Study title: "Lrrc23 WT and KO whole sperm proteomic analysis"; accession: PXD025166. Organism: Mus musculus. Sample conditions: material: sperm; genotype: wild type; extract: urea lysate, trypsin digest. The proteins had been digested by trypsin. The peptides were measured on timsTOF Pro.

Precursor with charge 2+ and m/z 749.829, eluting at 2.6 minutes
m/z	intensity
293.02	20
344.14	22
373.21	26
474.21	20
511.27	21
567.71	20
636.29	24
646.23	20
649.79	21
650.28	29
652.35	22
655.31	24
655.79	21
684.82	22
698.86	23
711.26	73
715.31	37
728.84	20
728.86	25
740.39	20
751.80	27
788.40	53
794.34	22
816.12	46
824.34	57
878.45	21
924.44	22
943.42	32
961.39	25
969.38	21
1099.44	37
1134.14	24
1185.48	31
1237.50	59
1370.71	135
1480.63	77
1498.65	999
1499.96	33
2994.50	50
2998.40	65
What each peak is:
711.26 y6
824.34 y7 +I
961.39 y8 +H
1185.48 y10 +SH
649.79 y11^2+ +I
788.40 b7
1237.50 b11
1498.65 parent
650.28 y11^2+ isotope
Proposed peptide: AEISHHISSC[Carbamidomethyl]DDK, 0.90
Modifications: carbamidomethylation on C10; Bonds covered: 6 of 12; Protein match: Gametocyte-specific factor 1 (Gtsf1, Q9DAN6); Location: 62-74; Protein's organism: Mus musculus; Neutral mass: 1497.643 Da